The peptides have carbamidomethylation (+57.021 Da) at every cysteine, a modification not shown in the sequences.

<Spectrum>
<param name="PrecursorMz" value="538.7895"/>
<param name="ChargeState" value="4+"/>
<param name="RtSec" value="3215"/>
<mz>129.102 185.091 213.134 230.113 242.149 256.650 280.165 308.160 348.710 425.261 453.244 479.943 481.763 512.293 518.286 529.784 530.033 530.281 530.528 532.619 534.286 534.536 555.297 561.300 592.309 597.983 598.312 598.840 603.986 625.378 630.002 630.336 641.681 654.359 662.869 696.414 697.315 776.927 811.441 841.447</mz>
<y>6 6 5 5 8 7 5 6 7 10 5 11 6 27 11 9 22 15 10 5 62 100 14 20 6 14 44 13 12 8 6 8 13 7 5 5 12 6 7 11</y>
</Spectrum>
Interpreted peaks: 425.26 is y3 +HLR, 213.13 is y3²⁺, 512.29 is y4 +S, 256.65 is y4²⁺, 625.38 is y5 +L, 696.41 is y6 +A, 348.71 is y6²⁺, 811.44 is y7 +D, 598.84 is y10²⁺ +KEK, 662.87 is y11²⁺ +Q, 479.94 is y12³⁺ +L, 776.93 is y13²⁺ +D, 518.29 is y13³⁺, 841.45 is y14²⁺ +E, 561.30 is y14³⁺, 603.99 is y15³⁺ +Q, 641.68 is y16³⁺ +L, 230.11 is b2 +QT, 654.36 is y11-NH3²⁺, 453.24 is b4-H2O, 697.32 is b6-H2O, 534.29 is prec-H2O⁴⁺, 534.54 is prec-NH3⁴⁺, 242.15 is internal LQ
Rank 1: QTLQEDLQKEKDALSHLR (99%)
Formula: C91H154N28O32
Calculated monoisotopic mass: 2151.1284 Da
Mass error: +0.2 ppm
Share of listed intensity explained: 68%
Bond coverage: 12 of 17
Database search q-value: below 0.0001
Order not shown by the fragments: Q1-T2, K9-K11, H16-R18

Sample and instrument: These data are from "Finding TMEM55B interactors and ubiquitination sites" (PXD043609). The sample was prepared from Homo sapiens. Sample conditions: strain: U2OS; material: cells; genotype: overexpression of TMEM55B-GFP; extract: GFP immunoprecipitation, gel bands. Proteolysis: trypsin. Which instrument and fragmentation? Orbitrap Fusion Lumos and HCD.